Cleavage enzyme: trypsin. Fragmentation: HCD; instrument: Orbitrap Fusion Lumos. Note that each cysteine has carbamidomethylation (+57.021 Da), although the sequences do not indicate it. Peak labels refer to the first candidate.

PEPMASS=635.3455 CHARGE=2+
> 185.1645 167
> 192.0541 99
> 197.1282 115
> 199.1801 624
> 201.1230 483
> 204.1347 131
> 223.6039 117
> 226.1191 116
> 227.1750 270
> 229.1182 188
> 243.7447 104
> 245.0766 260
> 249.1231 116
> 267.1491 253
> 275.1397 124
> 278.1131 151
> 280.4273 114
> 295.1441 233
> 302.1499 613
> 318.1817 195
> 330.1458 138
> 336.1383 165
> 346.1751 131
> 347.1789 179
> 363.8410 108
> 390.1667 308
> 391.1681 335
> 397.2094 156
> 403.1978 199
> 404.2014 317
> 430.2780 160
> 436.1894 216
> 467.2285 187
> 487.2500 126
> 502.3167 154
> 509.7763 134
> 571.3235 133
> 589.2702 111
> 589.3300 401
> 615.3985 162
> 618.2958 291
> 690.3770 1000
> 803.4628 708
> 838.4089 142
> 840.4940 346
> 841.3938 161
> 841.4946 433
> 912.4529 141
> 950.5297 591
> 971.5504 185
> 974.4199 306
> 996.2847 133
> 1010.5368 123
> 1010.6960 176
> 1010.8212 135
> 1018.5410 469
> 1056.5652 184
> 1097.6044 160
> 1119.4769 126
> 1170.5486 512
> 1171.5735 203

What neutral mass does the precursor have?
Mass (neutral) 1268.676 Da, computed as (m/z − 1.00728) × 2.

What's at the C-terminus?
Lysine, K.

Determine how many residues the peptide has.
It contains 12 residues.

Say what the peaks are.
690.3770	y(7)
803.4628	y(8)
302.1499	b(3)-H2O
950.5297	y(9)
589.3300	y(6)
467.2285	b(4)
1097.6044	y(10)
571.3235	y(6)-H2O
204.1347	y(2)

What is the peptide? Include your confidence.
ATFFITGTNIGK (very high, 99%)

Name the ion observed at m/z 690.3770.
The signal at m/z 690.3770 is annotated y(7): the last 7 residues (TGTNIGK), charge 1+.